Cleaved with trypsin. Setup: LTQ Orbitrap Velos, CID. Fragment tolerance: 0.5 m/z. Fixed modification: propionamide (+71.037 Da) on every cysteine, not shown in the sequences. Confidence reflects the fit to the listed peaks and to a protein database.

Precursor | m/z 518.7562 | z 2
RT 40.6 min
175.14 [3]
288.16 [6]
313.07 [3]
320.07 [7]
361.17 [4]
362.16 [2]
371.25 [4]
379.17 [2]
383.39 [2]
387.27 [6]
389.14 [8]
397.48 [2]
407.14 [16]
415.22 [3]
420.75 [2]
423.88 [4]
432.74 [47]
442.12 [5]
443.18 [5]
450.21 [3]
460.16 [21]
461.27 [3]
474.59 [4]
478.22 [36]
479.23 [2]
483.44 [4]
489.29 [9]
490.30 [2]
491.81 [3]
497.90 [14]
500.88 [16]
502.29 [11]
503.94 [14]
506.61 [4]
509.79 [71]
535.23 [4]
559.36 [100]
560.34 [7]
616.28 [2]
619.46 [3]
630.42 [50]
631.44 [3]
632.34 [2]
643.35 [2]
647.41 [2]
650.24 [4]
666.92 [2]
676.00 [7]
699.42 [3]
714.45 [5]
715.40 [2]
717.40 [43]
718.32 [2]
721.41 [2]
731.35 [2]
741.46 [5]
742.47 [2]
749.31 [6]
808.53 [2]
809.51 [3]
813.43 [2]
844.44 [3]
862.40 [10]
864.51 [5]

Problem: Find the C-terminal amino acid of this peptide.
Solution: It is arginine (R).

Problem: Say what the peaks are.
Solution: 559.36: y5, 509.79: p-18^2, 630.42: y6, 432.74: y8^2, 717.40: y7, 478.22: b5, 460.16: b5-18, 407.14: b4, 502.29: y4, 862.40: b9, 389.14: b4-18, 320.07: b3, 560.34: y5 13C, 749.31: b8, 288.16: y2, 387.27: y3, 864.51: y8, 535.23: b6, 650.24: b7, 175.14: y1, 450.21: a5, 631.44: y6 13C, 844.44: b9-18, 699.42: y7-18, 461.27: b5-18 13C, 718.32: y7 13C, 379.17: a4, 731.35: b8-18, 479.23: b5 13C

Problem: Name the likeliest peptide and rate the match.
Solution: GDFSAGDVLR
Estimated confidence: confident, 99%

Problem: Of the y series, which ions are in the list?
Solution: y1, y2, y3, y4, y5, y6, y7 and y8.